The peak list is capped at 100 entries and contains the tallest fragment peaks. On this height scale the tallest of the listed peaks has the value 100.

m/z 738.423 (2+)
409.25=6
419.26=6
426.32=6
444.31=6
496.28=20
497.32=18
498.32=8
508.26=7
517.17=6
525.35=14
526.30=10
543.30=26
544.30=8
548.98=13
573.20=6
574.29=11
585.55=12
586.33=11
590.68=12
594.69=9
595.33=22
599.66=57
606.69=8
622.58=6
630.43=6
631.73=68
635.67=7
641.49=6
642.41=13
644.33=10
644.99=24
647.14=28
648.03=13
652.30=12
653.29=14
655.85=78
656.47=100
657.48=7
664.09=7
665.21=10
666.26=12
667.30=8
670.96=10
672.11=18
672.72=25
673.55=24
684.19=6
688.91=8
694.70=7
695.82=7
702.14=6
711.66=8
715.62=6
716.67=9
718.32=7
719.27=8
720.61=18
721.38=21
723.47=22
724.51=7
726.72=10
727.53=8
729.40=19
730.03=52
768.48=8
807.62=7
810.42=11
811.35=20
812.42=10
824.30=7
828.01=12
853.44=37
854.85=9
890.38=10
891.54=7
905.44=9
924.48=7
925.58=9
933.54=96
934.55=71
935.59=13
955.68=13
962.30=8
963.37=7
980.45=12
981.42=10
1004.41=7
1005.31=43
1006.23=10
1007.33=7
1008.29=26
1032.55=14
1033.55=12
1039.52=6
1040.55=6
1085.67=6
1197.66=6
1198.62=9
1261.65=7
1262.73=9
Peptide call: TITQVPIHGHLLF
Certainty: near certain
Mods: none
Calculated mass: 1474.8296 Da
Intensity explained: 33%
Backbone bonds with an ion: 7 of 12
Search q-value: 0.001
Source protein: FRAS1-related extracellular matrix protein 2 (FREM2, Q5SZK8)
Fragment assignments:
723.47,y6
933.54,y8
1032.55,y9
1261.65,y11
631.73,y11++
444.31,b4
543.30,b5
890.38,b8
1197.66,b11
599.66,b11++
655.85,b12++
426.32,b4-H2O
525.35,b5-H2O
729.40,parent-H2O++
544.30,b5 13C
724.51,y6 13C
891.54,b8 13C
934.55,y8 13C

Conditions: Origin (species): Homo sapiens. The sample: method: Orbitrap Fusion Lumos, chymotrypsin digest, CID. Proteolysis was carried out with chymotrypsin. Ions fragmented via CID. The fragment scans are low resolution (about ±0.5 m/z).